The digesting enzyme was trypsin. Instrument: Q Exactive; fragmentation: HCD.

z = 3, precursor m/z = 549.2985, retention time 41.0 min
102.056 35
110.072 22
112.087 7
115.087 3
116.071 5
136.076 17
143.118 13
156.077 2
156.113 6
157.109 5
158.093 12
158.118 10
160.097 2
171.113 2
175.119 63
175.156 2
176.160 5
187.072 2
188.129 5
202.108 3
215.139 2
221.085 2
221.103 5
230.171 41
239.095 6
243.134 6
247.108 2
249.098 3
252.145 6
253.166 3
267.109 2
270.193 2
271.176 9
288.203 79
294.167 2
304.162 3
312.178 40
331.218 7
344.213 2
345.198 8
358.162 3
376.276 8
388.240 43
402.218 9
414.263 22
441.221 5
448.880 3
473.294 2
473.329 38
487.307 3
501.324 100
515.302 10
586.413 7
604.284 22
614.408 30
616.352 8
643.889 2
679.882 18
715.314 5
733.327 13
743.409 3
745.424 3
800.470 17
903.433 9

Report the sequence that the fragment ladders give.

A precursor at m/z 549.2985 with charge 3+ means a neutral mass of 1644.874 Da.

With water plus a proton (19.018) as the starting point, the y ladder from the C-terminus reads:
y1 175.119: +156.101 = R
y2 312.178: +137.059 = H
y3 441.221: +129.043 = E
y4 604.284: +163.063 = Y
y5 733.327: +129.043 = E
y7 903.433: +170.106 = perhaps A + V, or G + L/I (order unknown)
Between the last y ion and the whole peptide (MH+): 742.45 = a gap, not read here

b series, read from the N-terminus, beginning at a proton (1.007):
b1 331.218: +330.211 = T with the terminal +229.16
b2 388.240: +57.022 = G
b3 501.324: +113.084 = L/I
b4 614.408: +113.084 = L/I
b(n) 800.470: +186.062 = perhaps W, or A + D, or E + G (order unknown)

b 614.408 plus y 903.433 differs from the neutral mass plus two protons by 129.05 = E
b 800.470 plus y 903.433 differs from the neutral mass plus two protons by 57.01 = G
b 800.470 plus y 733.327 differs from the neutral mass plus two protons by 113.09 = L/I

Match: (tmt)-TGLIEGLEYEHR, calculated mass 1644.867 Da. The masses do not tell L from I, so that choice is not read from the ladders.

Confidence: firm, 99%
Fragment matches: [(102.056, "imm(E)"), (110.072, "imm(H)"), (112.087, "imm(R-NH3)"), (136.076, "imm(Y)"), (143.118, "internal-GL-CO"), (157.109, "y1-H2O"), (158.093, "y1-NH3"), (171.113, "internal-GL"), (175.119, "y1"), (187.072, "internal-EG"), (215.139, "internal-IE-CO"), (230.171, "tag ion"), (243.134, "internal-IE"), (249.098, "internal-EH-H2O"), (267.109, "internal-EH"), (294.167, "y2-H2O"), (312.178, "y2"), (331.218, "b1"), (358.162, "y5-H2O^2+"), (388.240, "b2"), (441.221, "y3"), (473.329, "a3"), (501.324, "b3"), (586.413, "a4"), (604.284, "y4"), (614.408, "b4"), (715.314, "y5-H2O"), (733.327, "y5"), (800.470, "b6"), (903.433, "y7")]